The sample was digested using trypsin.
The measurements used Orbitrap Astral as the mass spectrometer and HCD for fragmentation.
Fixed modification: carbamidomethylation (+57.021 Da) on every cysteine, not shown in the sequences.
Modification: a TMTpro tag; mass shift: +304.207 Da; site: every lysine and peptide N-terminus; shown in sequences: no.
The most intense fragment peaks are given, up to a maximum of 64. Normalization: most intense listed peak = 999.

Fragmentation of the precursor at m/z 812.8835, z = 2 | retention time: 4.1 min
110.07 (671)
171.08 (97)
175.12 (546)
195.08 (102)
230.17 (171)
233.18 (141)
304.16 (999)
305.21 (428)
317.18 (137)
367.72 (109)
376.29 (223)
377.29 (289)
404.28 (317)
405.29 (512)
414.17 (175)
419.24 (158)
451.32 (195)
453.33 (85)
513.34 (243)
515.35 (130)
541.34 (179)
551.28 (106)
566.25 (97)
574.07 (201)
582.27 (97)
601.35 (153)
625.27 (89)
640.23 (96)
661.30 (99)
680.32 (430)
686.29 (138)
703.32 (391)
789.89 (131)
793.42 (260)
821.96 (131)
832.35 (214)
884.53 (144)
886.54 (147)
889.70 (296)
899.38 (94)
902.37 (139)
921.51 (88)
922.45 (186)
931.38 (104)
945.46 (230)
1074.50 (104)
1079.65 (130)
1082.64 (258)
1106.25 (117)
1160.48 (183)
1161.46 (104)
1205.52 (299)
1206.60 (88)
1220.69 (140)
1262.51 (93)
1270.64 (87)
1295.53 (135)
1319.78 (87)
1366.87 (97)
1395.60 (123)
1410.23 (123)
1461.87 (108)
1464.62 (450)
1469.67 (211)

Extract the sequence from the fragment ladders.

Neutral precursor mass: 1623.752 Da, from m/z 812.8835 at charge 2+.

y series (read from the C-terminus; start 19.018, water plus a proton):
y1 175.12: +156.10 = R
y2 304.16: +129.04 = E
y4 566.25: +262.09 = tentatively D + F, or M + M, order unknown
y5 703.32: +137.07 = H
y6 832.35: +129.03 = E
y(n) 1205.52: +373.17 = a gap of unknown composition
Whole peptide (MH+) minus the last y ion: 419.24 = D with the terminal +304.21

b series (read from the N-terminus; start 1.007, a proton):
b2 551.28: +550.27 = tentatively D + M, after taking off the terminal +304.21, order unknown
b3 680.32: +129.04 = E
b4 793.42: +113.10 = L/I
b5 922.45: +129.03 = E

Across the two ladders, b 551.28 to the complement of y 1205.52: 131.03 = M

Together the steps give DMELEH{262.09}ER, with each open stretch written as its mass. Leu and Ile weigh the same, so both are written L.

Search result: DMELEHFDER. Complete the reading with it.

The gap of 262.09 is FD, calculated 262.095.
The peptide's calculated mass is 1623.752 Da.

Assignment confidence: very high
Peak assignments: 110.07 (imm. H), 175.12 (y1), 304.16 (y2), 305.21 (tag ion), 414.17 (internal EHF), 551.28 (b2), 566.25 (y4), 661.30 (b8++), 680.32 (b3), 686.29 (y5-NH3), 703.32 (y5), 793.42 (b4), 832.35 (y6), 922.45 (b5), 945.46 (y7), 1074.50 (y8), 1205.52 (y9), 1206.60 (b7)